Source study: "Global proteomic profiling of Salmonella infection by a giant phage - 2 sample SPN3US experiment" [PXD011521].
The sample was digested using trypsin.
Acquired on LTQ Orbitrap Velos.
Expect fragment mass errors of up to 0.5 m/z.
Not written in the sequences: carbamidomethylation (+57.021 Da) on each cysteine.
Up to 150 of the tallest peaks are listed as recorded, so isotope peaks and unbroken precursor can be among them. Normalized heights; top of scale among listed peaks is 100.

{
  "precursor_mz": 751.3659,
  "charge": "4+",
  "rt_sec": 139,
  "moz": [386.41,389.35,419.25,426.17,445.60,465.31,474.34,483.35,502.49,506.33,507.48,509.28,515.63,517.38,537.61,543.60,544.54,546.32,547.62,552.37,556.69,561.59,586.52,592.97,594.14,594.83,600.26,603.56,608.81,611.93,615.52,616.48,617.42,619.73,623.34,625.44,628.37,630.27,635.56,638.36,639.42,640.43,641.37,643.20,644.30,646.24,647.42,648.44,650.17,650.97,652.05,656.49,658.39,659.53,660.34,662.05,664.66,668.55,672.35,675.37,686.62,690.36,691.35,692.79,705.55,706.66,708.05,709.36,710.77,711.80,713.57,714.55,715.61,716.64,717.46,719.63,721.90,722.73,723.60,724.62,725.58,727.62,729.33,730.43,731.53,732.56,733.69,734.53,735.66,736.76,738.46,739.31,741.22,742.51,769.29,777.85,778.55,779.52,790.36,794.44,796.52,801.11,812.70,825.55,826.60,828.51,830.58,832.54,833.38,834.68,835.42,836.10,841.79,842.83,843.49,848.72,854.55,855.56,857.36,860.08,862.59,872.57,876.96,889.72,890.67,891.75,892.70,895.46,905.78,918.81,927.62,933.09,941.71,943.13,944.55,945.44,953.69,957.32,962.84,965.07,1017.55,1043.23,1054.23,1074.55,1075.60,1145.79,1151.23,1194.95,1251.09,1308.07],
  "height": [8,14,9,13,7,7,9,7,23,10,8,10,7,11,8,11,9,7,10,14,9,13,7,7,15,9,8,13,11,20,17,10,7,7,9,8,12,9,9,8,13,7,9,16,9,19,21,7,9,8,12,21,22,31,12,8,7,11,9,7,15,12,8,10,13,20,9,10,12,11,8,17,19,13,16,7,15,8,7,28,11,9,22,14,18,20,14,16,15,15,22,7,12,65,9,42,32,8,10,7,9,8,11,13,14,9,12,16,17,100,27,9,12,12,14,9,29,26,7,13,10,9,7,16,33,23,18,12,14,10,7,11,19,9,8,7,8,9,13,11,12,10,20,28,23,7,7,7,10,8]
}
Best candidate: VW[Dioxidation]TDEESNQTIIAGM[Oxidation]GELHLDIIVDR (likely) or VW[Dioxidation]TDEESNQTIIAGMGELH[Oxidation]LDIIVDR (unlikely)
Neutral mass: 3001.434 Da
Fragment annotation, taking the likeliest candidate: 389.35 = y3+; 419.25 = b3+; 615.52 = y5+; 742.51 = y13++; 777.85 = y14++; 834.68 = y15++; 843.49 = y7+; 890.67 = b16++ or y16++; 941.71 = y17++; 1251.09 = b22++